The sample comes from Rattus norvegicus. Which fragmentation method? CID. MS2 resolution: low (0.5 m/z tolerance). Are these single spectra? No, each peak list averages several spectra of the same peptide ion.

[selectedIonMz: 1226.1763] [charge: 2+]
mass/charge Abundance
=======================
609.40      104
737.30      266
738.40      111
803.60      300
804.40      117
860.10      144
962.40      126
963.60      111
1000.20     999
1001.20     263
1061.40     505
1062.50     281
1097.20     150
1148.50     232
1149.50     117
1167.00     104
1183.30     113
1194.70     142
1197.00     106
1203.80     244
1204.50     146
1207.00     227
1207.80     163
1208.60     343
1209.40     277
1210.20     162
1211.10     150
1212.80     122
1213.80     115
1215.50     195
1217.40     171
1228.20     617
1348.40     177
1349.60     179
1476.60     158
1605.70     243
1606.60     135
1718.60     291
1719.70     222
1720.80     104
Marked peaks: 1000.20 -> y18++ | 737.30 -> b6+ | 962.40 -> b8+ | 1061.40 -> b9+ | 1148.50 -> b10+ | 1476.60 -> b13+ | 1605.70 -> b14+ | 803.60 -> b14++ | 738.40 -> b6+ iso1 | 1062.50 -> b9+ iso1 | 1149.50 -> b10+ iso1 | 1606.60 -> b14+ iso1
Interpretation: E(pyro)LIDRQPQVSSLQEISSSLLVK
Assignment confidence: very likely, 90%
Intensity explained: 40% | Order not fixed by the main ion series: E1-D4, R5-Q6, P7-Q8, S11-Q13, I15-K22